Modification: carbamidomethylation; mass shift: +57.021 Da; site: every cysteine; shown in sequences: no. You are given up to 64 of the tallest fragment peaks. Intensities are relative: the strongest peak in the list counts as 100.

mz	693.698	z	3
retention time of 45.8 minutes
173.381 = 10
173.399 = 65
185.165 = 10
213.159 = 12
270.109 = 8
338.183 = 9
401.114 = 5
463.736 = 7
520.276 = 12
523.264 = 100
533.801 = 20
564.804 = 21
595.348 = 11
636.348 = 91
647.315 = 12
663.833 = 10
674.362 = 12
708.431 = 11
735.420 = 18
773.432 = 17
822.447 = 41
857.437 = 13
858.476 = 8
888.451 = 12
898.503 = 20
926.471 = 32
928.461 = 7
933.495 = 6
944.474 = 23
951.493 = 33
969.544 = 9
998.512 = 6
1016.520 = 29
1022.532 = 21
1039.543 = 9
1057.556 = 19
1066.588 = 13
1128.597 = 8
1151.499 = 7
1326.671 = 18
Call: VLASM(ox)EPLSLAESVLGQYR
Conf.: 99%
Mods: oxidation on M5
Chemical formula: C91H151N23O30S
Theoretical neutral mass: 2078.0718 Da
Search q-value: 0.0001
Measured neutral mass: 2078.072 Da
Labelled peaks: 338.183 (y2) | 523.264 (y4) | 636.348 (y5) | 735.420 (y6) | 822.447 (y7) | 951.493 (y8) | 1022.532 (y9) | 213.159 (b2) | 647.315 (b6) | 857.437 (b8) | 944.474 (b9) | 1057.556 (b10) | 1128.597 (b11) | 933.495 (y8-H2O) | 926.471 (b9-H2O) | 1039.543 (b10-H2O) | 1326.671 (b13-H2O) | 185.165 (a2)

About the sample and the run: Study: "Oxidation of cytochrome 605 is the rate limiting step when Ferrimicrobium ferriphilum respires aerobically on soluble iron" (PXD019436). Biological source: Ferrimicrobium acidiphilum DSM 19497. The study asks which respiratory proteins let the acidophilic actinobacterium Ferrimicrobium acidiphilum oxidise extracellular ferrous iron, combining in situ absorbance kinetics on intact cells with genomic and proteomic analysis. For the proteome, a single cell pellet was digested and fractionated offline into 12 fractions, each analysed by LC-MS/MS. Sample details: run type: fraction series; strain: DSM 19497; material: cells; fraction: basic reverse phase fraction 05. Digestion enzyme: trypsin. Fragment spectra were generated by HCD and measured on Orbitrap Fusion.